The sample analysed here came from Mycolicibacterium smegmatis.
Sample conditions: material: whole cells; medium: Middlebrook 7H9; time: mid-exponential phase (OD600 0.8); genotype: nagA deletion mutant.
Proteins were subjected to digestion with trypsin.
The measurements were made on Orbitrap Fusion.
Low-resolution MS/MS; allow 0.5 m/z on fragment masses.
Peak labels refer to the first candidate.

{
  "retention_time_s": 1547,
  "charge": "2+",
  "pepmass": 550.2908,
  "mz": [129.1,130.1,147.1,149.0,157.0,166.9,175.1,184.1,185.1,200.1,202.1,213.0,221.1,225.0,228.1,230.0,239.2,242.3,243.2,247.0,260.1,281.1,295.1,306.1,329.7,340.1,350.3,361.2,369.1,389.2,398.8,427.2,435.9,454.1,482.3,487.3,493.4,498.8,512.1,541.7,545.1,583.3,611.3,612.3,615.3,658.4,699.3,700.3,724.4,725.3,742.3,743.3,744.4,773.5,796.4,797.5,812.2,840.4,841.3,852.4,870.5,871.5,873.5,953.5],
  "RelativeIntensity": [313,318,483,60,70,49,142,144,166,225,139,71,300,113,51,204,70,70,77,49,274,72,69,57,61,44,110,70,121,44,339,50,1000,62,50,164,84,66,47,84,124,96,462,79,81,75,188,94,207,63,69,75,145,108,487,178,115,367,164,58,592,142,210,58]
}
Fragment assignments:
y(1)	147.1
y(2)	260.1
y(3)	389.2
y(5)	658.4
y(5)²⁺	329.7
y(6)	773.5
y(7)	870.5
y(7)²⁺	435.9
y(8)²⁺	493.4
b(2)	230.0
b(7)	840.4
b(8)	953.5
y(1)-H2O	129.1
y(7)-H2O	852.4
b(2)-NH3	213.0
a(2)	202.1
b(7) iso1	841.3
y(7) iso1	871.5
First choice: NDPDRLEIK - 99%
PTMs: none | Formula: C46H78N14O17 | Calculated mass: 1098.5669 Da | Precursor error: +0.1 ppm | Bond coverage: 7 of 8 | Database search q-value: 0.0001 | Taxon: Mycolicibacterium smegmatis | Neutral mass: 1098.567 Da